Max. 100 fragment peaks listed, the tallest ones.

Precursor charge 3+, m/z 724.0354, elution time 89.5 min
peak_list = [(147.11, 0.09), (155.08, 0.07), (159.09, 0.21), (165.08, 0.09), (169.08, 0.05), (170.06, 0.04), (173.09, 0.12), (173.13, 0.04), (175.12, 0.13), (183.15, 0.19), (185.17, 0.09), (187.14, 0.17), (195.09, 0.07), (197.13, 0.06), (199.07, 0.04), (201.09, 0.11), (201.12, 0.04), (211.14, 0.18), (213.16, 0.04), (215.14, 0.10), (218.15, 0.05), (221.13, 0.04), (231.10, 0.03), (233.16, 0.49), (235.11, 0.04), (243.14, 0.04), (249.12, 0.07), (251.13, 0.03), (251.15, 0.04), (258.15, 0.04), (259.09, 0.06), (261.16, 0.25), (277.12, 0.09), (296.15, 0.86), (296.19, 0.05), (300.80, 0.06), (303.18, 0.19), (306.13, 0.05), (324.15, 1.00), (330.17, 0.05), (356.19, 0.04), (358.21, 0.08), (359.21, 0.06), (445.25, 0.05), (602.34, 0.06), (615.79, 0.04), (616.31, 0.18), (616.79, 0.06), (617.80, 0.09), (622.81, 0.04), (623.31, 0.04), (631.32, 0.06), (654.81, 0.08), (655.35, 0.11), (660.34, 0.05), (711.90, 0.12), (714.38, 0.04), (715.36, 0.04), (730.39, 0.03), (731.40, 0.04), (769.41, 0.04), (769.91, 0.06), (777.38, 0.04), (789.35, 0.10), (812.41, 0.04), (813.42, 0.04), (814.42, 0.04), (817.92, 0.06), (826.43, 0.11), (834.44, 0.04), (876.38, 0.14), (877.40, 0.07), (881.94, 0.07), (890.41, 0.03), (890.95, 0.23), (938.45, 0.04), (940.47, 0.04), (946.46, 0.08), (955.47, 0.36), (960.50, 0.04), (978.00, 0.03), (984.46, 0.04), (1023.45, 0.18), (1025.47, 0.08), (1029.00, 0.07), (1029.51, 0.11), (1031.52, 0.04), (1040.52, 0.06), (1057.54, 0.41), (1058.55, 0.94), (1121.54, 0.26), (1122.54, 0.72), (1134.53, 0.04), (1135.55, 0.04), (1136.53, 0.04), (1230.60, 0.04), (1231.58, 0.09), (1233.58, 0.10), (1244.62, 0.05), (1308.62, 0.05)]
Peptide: LFEENDINLTHIESRPSR
Match probability: 99%
Monoisotopic mass: 2169.0814 Da
Mass error: +1.3 ppm
Backbone bonds with an ion: 10 of 17
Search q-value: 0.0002
Protein match: Phenylalanine-4-hydroxylase (Pah, P04176)
Protein positions: 54-71
Protein's organism: Rattus norvegicus
Observed mass: 2169.084 Da
Interpreted peaks: y1 175.12; a2 233.16; b2 261.16; internal-IES 330.17; y3 359.21; y5 602.34; b11-H2O++ 654.81; y11++ 655.35; y12++ 711.90; y13++ 769.41; y13++ M+1 769.91; y14-NH3++ 817.92; y14++ 826.43; y15-H2O++ 881.94; y15++ 890.95; b16-NH3++ 946.46; y16++ 955.47; y17++ 1029.00; y17++ M+1 1029.51; b11-H2O 1308.62

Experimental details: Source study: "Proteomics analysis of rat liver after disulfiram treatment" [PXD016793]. Sample organism: Rattus norvegicus. Conditions of this sample: strain: Sprague-Dawley; material: liver; treatment: disulfiram; dose: 100 mg/kg body weight; medium: standard diet; time: 12 weeks. The peptides come from proteins digested with trypsin. Fragmentation: HCD; instrument: Q Exactive.